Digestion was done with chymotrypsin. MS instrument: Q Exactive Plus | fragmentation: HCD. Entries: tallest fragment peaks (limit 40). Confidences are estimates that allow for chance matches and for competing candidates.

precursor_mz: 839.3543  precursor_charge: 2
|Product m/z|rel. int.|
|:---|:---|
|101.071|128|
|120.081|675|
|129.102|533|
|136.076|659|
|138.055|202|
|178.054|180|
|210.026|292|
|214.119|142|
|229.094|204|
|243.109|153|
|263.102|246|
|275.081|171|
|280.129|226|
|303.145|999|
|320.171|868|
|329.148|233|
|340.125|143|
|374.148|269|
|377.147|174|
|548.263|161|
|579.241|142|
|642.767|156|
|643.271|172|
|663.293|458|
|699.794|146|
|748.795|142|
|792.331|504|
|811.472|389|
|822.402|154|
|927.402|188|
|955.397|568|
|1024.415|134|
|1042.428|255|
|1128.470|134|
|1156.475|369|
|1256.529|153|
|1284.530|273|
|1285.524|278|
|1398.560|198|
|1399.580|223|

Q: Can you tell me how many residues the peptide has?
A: Number of residues: 13.

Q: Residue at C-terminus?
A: The residue is phenylalanine (F).

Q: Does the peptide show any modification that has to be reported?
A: No.

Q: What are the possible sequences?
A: YRPMDEYSNQNNF (confidence 99%)

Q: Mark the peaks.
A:
* 303.145 = b2-NH3
* 320.171 = b2
* 120.081 = imm. F
* 136.076 = imm. Y
* 955.397 = b7
* 792.331 = b6
* 663.293 = b5
* 1156.475 = b9
* 1285.524 = b10 13C
* 1284.530 = b10
* 1042.428 = b8
* 263.102 = y2-NH3
* 280.129 = y2
* 229.094 = int(NN)
* 1398.560 = b11
* 927.402 = a7
* 377.147 = y3-NH3
* 643.271 = b10 2+ 13C
* 548.263 = b4
* 642.767 = b10 2+
* 243.109 = int(NQ)
* 1256.529 = a10
* 699.794 = b11 2+
* 1128.470 = a9
* 1024.415 = b8-H2O
* 101.071 = imm. Q

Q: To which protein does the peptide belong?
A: Major prion protein (PRNP, P04156), residues 163 to 175.

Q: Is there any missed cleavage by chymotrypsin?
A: 2, located after Y1 and Y7.

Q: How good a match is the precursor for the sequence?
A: m/z (calc) = 839.3517; error = +3.1 ppm.